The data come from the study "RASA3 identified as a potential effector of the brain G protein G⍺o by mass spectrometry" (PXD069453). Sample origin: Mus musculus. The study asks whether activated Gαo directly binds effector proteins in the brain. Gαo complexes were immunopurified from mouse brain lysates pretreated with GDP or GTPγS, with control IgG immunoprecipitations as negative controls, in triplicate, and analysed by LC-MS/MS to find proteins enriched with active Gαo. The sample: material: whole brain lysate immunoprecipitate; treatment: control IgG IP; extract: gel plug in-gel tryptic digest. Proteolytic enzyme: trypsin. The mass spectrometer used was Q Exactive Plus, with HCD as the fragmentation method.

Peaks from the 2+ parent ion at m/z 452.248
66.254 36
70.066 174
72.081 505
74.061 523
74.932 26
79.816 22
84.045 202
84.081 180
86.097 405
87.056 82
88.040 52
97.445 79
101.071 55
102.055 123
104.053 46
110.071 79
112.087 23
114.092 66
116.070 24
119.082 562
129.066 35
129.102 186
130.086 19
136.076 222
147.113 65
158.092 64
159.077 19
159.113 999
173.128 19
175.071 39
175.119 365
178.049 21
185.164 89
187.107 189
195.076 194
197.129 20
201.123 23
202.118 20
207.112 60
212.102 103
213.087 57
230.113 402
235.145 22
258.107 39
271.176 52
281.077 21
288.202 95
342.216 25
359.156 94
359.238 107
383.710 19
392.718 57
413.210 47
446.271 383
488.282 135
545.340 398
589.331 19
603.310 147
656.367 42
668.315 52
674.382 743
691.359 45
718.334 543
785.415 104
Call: TQEVSALR (confidence 99%)
Mods: none | Bond coverage: 6 of 7 | Organism: Mus musculus | Observed mass: 902.481 Da | Order not fixed by the main ion series: T1-Q2
What each peak is: imm. V at 72.081; a1 at 74.061; imm. E-H2O at 84.045; imm. L/I at 86.097; imm. Q at 101.071; imm. E at 102.055; imm. R-NH3 at 112.087; y1-NH3 at 158.092; int(SA) at 159.077; int(VS-CO) at 159.113; y1 at 175.119; int(VS) at 187.107; a2 at 202.118; b2-H2O at 212.102; b2-NH3 at 213.087; b2 at 230.113; int(QE) at 258.107; y2-NH3 at 271.176; y2 at 288.202; y3-NH3 at 342.216; b3 at 359.156; y3 at 359.238; y7-H2O++ at 392.718; y4 at 446.271; y5 at 545.340; y6-H2O at 656.367; y6 at 674.382; y7-NH3 at 785.415